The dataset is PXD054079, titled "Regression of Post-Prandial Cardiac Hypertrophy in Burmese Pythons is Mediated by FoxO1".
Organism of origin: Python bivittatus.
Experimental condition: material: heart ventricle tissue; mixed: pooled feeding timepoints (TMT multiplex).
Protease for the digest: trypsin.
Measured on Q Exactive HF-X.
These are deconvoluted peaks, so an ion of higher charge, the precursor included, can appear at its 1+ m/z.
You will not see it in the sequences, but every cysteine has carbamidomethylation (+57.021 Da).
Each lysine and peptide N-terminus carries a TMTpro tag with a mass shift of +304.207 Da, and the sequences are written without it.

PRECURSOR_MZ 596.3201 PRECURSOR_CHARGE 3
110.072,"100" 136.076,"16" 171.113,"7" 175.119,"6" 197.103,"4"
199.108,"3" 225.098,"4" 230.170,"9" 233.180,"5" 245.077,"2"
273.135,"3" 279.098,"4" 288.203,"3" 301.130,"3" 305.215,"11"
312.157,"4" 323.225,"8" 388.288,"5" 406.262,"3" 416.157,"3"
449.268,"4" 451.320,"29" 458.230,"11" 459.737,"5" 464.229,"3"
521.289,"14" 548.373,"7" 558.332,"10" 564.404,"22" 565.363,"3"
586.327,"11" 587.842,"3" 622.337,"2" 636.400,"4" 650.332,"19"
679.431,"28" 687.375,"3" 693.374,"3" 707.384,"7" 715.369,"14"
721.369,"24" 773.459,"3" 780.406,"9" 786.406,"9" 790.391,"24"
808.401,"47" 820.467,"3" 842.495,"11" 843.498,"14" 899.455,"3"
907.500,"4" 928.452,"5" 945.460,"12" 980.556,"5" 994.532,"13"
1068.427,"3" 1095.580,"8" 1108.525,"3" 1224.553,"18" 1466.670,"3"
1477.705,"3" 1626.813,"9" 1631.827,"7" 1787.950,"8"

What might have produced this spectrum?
{"TDEASHYDLK": 0.99}

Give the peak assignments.
110.072 = imm(H); 136.076 = imm(Y); 197.103 = SH-CO internal; 225.098 = SH internal; 245.077 = DE internal; 273.135 = HY-CO internal; 279.098 = YD internal; 301.130 = HY internal; 305.215 = tag ion; 406.262 = b1; 416.157 = HYD internal; 451.320 = y1; 464.229 = b6-H2O++; 521.289 = b2; 564.404 = y2; 622.337 = a3; 650.332 = b3; 679.431 = y3; 693.374 = a4; 721.369 = b4; 780.406 = a5; 790.391 = b5-H2O; 808.401 = b5; 842.495 = y4; 945.460 = b6; 1108.525 = b7

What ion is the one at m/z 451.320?
Peak at m/z 451.320, assigned y1: the last residue (K), charge 1+.

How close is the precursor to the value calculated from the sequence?
m/z (calc) = 596.3204; error = -0.5 ppm.

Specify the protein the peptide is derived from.
Tripeptidyl-peptidase 2 (TPP2, A0A9F2NHE5), residues 639 to 648.